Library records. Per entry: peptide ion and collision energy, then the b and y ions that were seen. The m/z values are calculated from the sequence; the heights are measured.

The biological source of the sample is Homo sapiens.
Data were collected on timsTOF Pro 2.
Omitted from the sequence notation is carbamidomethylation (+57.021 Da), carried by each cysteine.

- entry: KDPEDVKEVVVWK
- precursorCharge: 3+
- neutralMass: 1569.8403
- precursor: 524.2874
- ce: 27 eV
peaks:
585.251 -- 100 = b5
664.366 -- 100 = y11 2+
444.271 -- 96 = y7 2+
551.319 -- 96 = y9 2+
721.880 -- 81 = y12 2+
520.767 -- 79 = b9 2+
315.702 -- 76 = y5 2+
615.840 -- 71 = y10 2+
531.329 -- 70 = y4
471.232 -- 69 = b8 2+
333.192 -- 64 = y2
630.397 -- 51 = y5
887.535 -- 50 = y7
493.805 -- 46 = y8 2+
432.261 -- 41 = y3
759.440 -- 32 = y6
1230.673 -- 16 = y10
684.320 -- 9 = b6

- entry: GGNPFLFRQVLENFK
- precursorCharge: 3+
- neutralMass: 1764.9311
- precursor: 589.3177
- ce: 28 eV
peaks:
769.430 -- 100 = y12 2+
720.904 -- 66 = y11 2+
517.293 -- 62 = y8 2+
810.420 -- 57 = b14 2+
877.478 -- 54 = y7
647.369 -- 52 = y10 2+
586.298 -- 43 = b6
590.827 -- 39 = y9 2+
826.451 -- 38 = y13 2+
650.351 -- 28 = y5
558.801 -- 11 = b10 2+

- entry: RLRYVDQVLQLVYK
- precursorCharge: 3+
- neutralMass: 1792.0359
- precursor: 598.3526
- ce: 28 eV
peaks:
742.441 -- 100 = b12 2+
762.433 -- 75 = y12 2+
636.365 -- 70 = b10 2+
818.975 -- 66 = y13 2+
803.452 -- 57 = b6
310.176 -- 52 = y2
522.329 -- 50 = y4
402.230 -- 49 = b6 2+
692.907 -- 47 = b11 2+
990.598 -- 47 = y8
823.972 -- 37 = b13 2+
763.471 -- 35 = y6

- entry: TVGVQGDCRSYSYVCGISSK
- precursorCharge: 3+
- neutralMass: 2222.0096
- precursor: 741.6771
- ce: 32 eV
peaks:
1011.954 -- 100 = y18 2+
783.856 -- 74 = y13 2+
869.880 -- 61 = y15 2+
612.277 -- 53 = b11 2+
1250.572 -- 48 = y11
434.261 -- 47 = y4
933.909 -- 45 = y16 2+
357.213 -- 44 = b4
913.445 -- 41 = y8
786.859 -- 37 = b14 2+
651.313 -- 35 = y6
983.443 -- 35 = y17 2+
485.272 -- 34 = b5
491.282 -- 33 = y5
457.226 -- 31 = y8 2+
703.840 -- 31 = y12 2+
1000.477 -- 28 = y9
1223.547 -- 26 = b11
737.325 -- 25 = b13 2+
750.381 -- 25 = y7
321.177 -- 21 = y3
657.320 -- 19 = b7
1310.579 -- 16 = b12
258.145 -- 9 = b3

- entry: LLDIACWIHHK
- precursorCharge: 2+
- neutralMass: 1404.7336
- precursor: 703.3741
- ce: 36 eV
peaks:
951.462 -- 100 = y7
342.202 -- 80 = b3
1064.546 -- 68 = y8
880.425 -- 59 = y6
284.172 -- 43 = y2
534.315 -- 42 = y4
421.231 -- 37 = y3
526.324 -- 36 = b5
720.394 -- 36 = y5
1122.576 -- 36 = b9
227.175 -- 35 = b2
1179.573 -- 35 = y9
872.433 -- 33 = b7
455.286 -- 25 = b4
686.354 -- 24 = b6
1259.635 -- 21 = b10
985.518 -- 17 = b8
1292.657 -- 7 = y10

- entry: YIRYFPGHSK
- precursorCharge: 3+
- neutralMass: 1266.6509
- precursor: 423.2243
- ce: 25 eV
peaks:
525.278 -- 100 = y5
428.225 -- 86 = y4
596.319 -- 81 = b4
552.801 -- 73 = y9 2+
433.256 -- 59 = b3
517.764 -- 47 = b8 2+
743.388 -- 47 = b5
371.204 -- 39 = y3
672.346 -- 37 = y6
496.259 -- 37 = y8 2+
372.197 -- 33 = b5 2+
217.132 -- 31 = b3 2+
263.143 -- 30 = y5 2+
234.145 -- 30 = y2
897.462 -- 26 = b7
336.677 -- 25 = y6 2+
561.280 -- 17 = b9 2+
835.410 -- 13 = y7
991.511 -- 6 = y8